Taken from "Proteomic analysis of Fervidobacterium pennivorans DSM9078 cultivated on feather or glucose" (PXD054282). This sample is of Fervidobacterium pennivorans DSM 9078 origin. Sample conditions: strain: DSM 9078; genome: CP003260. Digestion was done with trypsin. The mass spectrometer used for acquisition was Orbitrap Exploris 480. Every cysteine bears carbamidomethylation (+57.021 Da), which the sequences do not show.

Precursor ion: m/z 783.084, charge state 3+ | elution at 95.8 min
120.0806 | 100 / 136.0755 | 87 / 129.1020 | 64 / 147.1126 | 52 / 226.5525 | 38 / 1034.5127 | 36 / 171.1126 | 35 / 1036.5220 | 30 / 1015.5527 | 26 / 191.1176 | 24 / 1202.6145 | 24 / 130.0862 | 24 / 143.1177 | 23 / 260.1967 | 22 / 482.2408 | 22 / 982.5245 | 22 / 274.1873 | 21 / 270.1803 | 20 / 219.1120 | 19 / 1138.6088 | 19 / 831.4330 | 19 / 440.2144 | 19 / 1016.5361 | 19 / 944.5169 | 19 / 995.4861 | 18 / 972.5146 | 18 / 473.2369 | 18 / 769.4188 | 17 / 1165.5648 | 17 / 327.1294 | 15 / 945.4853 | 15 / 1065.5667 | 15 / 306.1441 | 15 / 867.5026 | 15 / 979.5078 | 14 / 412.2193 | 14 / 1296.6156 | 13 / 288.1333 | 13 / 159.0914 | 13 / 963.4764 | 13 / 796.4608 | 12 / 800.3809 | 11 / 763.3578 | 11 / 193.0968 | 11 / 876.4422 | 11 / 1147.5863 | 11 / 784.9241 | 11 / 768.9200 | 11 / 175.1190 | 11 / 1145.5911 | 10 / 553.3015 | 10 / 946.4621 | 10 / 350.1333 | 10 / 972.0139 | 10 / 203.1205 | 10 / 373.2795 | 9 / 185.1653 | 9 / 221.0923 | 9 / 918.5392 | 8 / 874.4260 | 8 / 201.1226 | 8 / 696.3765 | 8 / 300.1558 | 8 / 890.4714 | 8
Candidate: FASVYKDFREIDQFIEVIK - 99%
Modified residues: none | Chemical formula: C111H167N25O31 | Cleavages seen: 9 of 18 | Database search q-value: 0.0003 | Source protein: Transcriptional repressor NrdR (nrdR, H9UDE9) | Position in protein: 127-145 | Precursor neutral mass: 2346.230 Da | Residues whose order the peaks leave open: F1-A2, F8-Q13, F14-V17
Peaks accounted for: 147.11 -> y1, 260.20 -> y2, 768.92 -> y12²⁺, 890.47 -> y14²⁺, 972.01 -> y15²⁺, 219.11 -> b2, 306.14 -> b3, 696.38 -> b6, 800.38 -> b13²⁺, 129.10 -> y1-H2O, 130.09 -> y1-NH3, 288.13 -> b3-H2O, 191.12 -> a2, 120.08 -> imm. F, 136.08 -> imm. Y, 769.42 -> y12²⁺ iso1, 972.51 -> y15²⁺ iso1